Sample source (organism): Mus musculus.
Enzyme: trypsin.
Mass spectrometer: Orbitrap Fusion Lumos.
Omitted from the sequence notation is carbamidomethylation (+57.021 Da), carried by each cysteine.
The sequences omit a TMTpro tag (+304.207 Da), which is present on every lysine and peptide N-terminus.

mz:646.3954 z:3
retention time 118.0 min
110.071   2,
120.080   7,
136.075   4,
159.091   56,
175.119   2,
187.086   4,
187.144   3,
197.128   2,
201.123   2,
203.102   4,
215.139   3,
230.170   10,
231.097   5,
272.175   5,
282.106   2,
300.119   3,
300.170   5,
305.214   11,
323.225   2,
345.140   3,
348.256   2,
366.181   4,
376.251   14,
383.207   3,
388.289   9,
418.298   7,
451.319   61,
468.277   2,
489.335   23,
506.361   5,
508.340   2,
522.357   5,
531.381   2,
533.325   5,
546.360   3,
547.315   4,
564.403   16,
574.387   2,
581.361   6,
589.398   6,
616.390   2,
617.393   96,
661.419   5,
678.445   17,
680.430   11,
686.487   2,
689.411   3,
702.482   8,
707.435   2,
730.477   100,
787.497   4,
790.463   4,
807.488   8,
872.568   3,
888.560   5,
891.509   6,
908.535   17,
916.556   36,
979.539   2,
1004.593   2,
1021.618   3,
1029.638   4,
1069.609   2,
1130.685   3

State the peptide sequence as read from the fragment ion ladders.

The precursor appears at m/z 646.3954 with charge 3+; its neutral mass is 1936.164 Da.

Take water plus a proton (19.018) as the start and read the y series from the C-terminus:
y1 451.319: +432.301 = K(+304.21)
y2 564.403: +113.084 = L/I
y3 678.445: +114.042 = N
y4 807.488: +129.043 = E
y5 908.535: +101.047 = T
y6 1021.618: +113.083 = L/I
How far from the last y ion to MH+? 915.55 = a stretch that the mass alone does not identify

From a start of one proton (1.007), the b ions read from the N-terminal end:
b1 376.251: +375.244 = A with the terminal +304.21
b2 489.335: +113.084 = L/I
b3 617.393: +128.058 = Q
b4 730.477: +113.084 = L/I
b5 916.556: +186.079 = W
b6 1029.638: +113.082 = L/I
b7 1130.685: +101.047 = T

It matches ALQIWITENLK, which is 1936.164 Da by calculation. These steps cannot tell L from I.

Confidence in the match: 99%
Annotation:
mz,ion
730.477,b4
617.393,b3
451.319,y1
159.091,imm. W
916.556,b5
489.335,b2
908.535,y5
678.445,y3
564.403,y2
376.251,b1
305.214,intact tag
702.482,a4
807.488,y4
891.509,y5-NH3
589.398,a3
272.175,internal-IW-CO
888.560,a5
231.097,internal-TE
661.419,y3-NH3
300.170,internal-IW
1029.638,b6
790.463,y4-NH3
203.102,internal-TE-CO
215.139,internal-IT
1021.618,y6
187.144,internal-IT-CO
345.140,internal-TEN
1130.685,b7
197.128,internal-IT-H2O
348.256,a1
1004.593,y6-NH3